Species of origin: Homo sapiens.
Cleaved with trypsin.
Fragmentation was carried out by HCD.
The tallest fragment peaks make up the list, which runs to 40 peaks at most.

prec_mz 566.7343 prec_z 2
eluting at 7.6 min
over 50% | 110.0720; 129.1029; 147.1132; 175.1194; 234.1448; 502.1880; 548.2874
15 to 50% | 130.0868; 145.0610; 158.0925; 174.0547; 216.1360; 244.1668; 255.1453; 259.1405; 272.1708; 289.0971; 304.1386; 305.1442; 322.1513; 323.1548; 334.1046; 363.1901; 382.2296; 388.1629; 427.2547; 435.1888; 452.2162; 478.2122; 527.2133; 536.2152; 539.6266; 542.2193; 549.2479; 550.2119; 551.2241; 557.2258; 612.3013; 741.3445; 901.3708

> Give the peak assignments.
y1	147.1132
y2	234.1448
y5	612.3013
y6	741.3445
y7	901.3708
b2	145.0610
y1-H2O	129.1029
y1-NH3	130.0868
y2-H2O	216.1360

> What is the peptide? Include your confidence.
SGSC[+57.0215]ENTYSK
Confidence in the match: 99%

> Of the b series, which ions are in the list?
b2.

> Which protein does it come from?
Laminin subunit gamma-1 (LAMC1, P11047), residues 179 to 188.